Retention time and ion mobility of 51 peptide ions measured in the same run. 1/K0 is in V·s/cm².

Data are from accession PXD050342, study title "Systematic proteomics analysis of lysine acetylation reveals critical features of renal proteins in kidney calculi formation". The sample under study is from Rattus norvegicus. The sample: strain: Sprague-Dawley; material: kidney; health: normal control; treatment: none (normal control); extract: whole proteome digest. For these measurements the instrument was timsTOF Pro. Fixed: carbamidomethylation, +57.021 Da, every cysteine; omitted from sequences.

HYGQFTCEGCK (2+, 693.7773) RT 10.9 min; 1/K0 = 0.980
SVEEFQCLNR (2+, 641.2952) RT 31.2 min; 1/K0 = 0.932
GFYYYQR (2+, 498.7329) RT 29.6 min; 1/K0 = 0.840
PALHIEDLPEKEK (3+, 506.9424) RT 28.0 min; 1/K0 = 0.842
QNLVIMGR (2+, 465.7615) RT 33.9 min; 1/K0 = 0.837
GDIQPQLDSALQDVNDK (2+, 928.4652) RT 52.7 min; 1/K0 = 1.162
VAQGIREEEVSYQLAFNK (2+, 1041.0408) RT 48.0 min; 1/K0 = 1.256
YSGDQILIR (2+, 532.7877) RT 35.7 min; 1/K0 = 0.854
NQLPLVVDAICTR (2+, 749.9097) RT 67.6 min; 1/K0 = 1.070
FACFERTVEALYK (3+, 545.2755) RT 57.9 min; 1/K0 = 0.806
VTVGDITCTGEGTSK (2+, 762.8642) RT 27.7 min; 1/K0 = 1.041
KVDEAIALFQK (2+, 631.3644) RT 43.7 min; 1/K0 = 0.961
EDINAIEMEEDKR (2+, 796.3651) RT 27.9 min; 1/K0 = 1.085
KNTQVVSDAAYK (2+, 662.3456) RT 9.8 min; 1/K0 = 0.980
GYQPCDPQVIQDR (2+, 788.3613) RT 28.5 min; 1/K0 = 1.036
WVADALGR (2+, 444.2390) RT 34.8 min; 1/K0 = 0.810
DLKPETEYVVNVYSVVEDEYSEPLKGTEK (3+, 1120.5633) RT 78.5 min; 1/K0 = 1.256
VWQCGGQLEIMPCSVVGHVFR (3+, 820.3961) RT 77.3 min; 1/K0 = 0.971
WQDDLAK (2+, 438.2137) RT 20.0 min; 1/K0 = 0.842
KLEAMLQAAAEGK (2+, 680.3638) RT 37.2 min; 1/K0 = 0.994
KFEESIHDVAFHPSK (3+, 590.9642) RT 26.4 min; 1/K0 = 0.876
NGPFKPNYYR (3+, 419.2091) RT 18.6 min; 1/K0 = 0.777
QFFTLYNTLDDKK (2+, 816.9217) RT 58.1 min; 1/K0 = 1.124
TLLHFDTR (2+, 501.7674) RT 32.6 min; 1/K0 = 0.888
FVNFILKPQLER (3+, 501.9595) RT 61.7 min; 1/K0 = 0.840
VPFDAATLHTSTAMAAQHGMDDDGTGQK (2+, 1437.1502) RT 43.7 min; 1/K0 = 1.361
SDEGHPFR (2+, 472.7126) RT 8.2 min; 1/K0 = 0.824
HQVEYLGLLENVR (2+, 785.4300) RT 60.4 min; 1/K0 = 1.082
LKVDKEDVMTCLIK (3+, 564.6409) RT 45.2 min; 1/K0 = 0.874
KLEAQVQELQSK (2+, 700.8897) RT 22.7 min; 1/K0 = 1.032
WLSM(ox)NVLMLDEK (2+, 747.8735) RT 68.3 min; 1/K0 = 1.038
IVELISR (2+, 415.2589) RT 33.6 min; 1/K0 = 0.799
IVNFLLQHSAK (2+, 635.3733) RT 43.9 min; 1/K0 = 1.024
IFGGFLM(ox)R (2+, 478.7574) RT 55.4 min; 1/K0 = 0.838
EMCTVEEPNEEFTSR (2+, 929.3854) RT 34.4 min; 1/K0 = 1.123
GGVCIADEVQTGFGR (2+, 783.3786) RT 51.4 min; 1/K0 = 1.056
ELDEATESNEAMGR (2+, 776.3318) RT 18.3 min; 1/K0 = 1.021
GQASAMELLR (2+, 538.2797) RT 41.5 min; 1/K0 = 0.886
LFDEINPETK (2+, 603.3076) RT 40.8 min; 1/K0 = 0.930
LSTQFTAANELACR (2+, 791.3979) RT 44.2 min; 1/K0 = 1.081
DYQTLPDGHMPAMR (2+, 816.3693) RT 39.3 min; 1/K0 = 1.067
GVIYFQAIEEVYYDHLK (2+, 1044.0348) RT 79.6 min; 1/K0 = 1.316
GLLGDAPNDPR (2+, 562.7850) RT 28.8 min; 1/K0 = 0.927
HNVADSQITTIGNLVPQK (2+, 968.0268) RT 50.6 min; 1/K0 = 1.176
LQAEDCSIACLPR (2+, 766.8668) RT 41.4 min; 1/K0 = 1.043
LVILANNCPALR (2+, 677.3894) RT 52.1 min; 1/K0 = 1.007
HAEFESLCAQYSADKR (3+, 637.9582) RT 26.5 min; 1/K0 = 0.951
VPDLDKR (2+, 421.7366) RT 9.7 min; 1/K0 = 0.785
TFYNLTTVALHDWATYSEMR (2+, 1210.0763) RT 79.8 min; 1/K0 = 1.334
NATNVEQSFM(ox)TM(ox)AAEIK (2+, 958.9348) RT 46.6 min; 1/K0 = 1.175
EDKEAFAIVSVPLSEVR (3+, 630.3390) RT 67.5 min; 1/K0 = 0.898